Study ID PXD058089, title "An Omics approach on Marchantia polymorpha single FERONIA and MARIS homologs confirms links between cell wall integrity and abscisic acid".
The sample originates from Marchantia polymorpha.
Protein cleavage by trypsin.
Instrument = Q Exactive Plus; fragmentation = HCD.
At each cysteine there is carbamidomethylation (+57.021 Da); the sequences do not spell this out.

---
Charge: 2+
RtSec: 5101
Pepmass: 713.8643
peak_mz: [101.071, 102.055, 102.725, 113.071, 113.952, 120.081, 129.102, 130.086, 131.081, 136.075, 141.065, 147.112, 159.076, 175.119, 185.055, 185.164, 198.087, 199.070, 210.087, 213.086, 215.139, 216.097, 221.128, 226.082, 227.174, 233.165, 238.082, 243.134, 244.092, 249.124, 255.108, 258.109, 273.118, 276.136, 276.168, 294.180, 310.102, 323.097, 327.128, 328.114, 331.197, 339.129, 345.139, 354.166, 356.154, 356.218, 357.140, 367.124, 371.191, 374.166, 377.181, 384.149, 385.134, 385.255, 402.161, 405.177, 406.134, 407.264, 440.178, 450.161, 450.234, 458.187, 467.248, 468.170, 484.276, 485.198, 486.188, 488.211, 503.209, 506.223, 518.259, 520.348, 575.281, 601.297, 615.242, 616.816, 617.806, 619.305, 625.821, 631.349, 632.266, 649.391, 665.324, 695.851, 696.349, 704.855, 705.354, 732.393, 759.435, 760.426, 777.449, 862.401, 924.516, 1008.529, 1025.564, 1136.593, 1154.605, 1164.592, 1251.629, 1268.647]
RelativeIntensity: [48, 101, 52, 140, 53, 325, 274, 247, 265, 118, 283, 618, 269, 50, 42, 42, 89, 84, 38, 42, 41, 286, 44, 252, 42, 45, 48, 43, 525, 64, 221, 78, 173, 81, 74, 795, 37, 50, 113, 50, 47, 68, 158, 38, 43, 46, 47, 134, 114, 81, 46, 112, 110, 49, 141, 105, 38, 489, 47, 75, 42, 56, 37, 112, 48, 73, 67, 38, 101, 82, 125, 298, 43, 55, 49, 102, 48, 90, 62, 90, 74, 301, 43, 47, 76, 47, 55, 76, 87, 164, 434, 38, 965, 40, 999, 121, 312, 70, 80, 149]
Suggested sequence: GTNETFQELLFK - high, 99%
Precursor mass error: +0.0 ppm
Explained intensity: 81%
Bonds covered: 10 of 11
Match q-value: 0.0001
Protein: Metallo-beta-lactamase domain-containing protein (AXG93_4542s1120, A0A176W220)
Location: 334-345
Taxon: Marchantia polymorpha
Measured neutral mass: 1425.714 Da
Ion assignments: 101.071 Imm-Q, 102.055 Imm-E, 120.081 Imm-F, 129.102 y1-H2O, 130.086 y1-NH3, 131.081 a2, 141.065 b2-H2O, 147.112 y1, 159.076 b2, 198.087 int(TN-H2O), 215.139 int(EL-CO), 216.097 int(TN), 221.128 int(TF-CO), 226.082 int(NE-H2O), 227.174 int(LL), 243.134 int(EL), 244.092 int(NE), 249.124 int(TF), 255.108 b3-H2O, 258.109 int(QE), 273.118 b3, 276.136 int(FQ), 276.168 y2-H2O, 294.180 y2, 327.128 int(TNE-H2O), 345.139 int(TNE), 356.218 int(ELL), 371.191 int(QEL), 374.166 a4, 377.181 int(TFQ), 384.149 b4-H2O, 385.134 b4-NH3, 402.161 b4, 405.177 int(FQE), 407.264 y3, 484.276 int(QELL), 485.198 b5-H2O, 503.209 b5, 506.223 int(ETFQ), 518.259 int(FQEL), 520.348 y4, 625.821 y10-H2O^2+, 632.266 b6-H2O, 649.391 y5, 704.855 precursor-H2O^2+, 705.354 precursor-NH3^2+, 759.435 y6-H2O, 760.426 y6-NH3, 777.449 y6, 924.516 y7, 1008.529 y8-NH3, 1025.564 y8, 1136.593 y9-H2O, 1154.605 y9, 1251.629 y10-NH3, 1268.647 y10